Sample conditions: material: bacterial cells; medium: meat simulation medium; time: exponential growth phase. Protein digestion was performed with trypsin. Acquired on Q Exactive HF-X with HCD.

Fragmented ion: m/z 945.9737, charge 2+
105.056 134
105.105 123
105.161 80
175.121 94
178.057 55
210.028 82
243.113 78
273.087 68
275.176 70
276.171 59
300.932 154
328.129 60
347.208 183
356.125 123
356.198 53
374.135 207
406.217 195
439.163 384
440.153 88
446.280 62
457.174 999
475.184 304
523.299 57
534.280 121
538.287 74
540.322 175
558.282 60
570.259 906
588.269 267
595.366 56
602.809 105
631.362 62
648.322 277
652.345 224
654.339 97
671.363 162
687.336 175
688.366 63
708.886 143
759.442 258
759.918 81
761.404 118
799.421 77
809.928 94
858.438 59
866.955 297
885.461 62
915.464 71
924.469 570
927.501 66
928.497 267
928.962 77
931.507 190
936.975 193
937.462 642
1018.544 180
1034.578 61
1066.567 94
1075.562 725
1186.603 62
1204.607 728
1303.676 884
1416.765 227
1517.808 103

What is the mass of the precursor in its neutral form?
1889.933 Da, where the mass equals 2 times (m/z − 1.00728).

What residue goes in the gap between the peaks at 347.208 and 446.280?
The interval measures 99.072 and matches valine (V), residue mass 99.068.

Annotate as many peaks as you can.
175.12 y1; 273.09 b2; 276.17 y2; 347.21 y3; 356.13 b3-H2O; 356.20 int NAVA; 374.14 b3; 446.28 y4; 457.17 b4-H2O; 475.18 b4; 538.29 y11++; 570.26 b5-H2O; 588.27 b5; 602.81 y12++; 631.36 y6; 652.35 y13++; 687.34 b6; 708.89 y14++; 809.93 y16++; 858.44 y17-NH3++; 866.96 y17++; 931.51 y9; 936.98 precursor-H2O++; 937.46 precursor-NH3++; 1018.54 y10; 1075.56 y11; 1186.60 y12-H2O; 1204.61 y12; 1303.68 y13; 1416.77 y14; 1517.81 y15

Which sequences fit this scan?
{"(+43.01)-DNTTIVEGSGDKNAVATR": 0.85}

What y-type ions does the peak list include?
y1, y2, y3, y4, y6, y9, y10, y11, y12, y13, y14, y15, y16 and y17.

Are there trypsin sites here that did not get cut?
1 skipped, after K12.

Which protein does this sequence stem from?
Chaperonin GroEL (groL, A0AB35G257, Leuconostoc gelidum), residues 326 to 343; number of other genes with the same peptide: 2.

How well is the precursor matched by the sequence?
The mass error is +13.2 ppm, as the calculated m/z is 945.9612.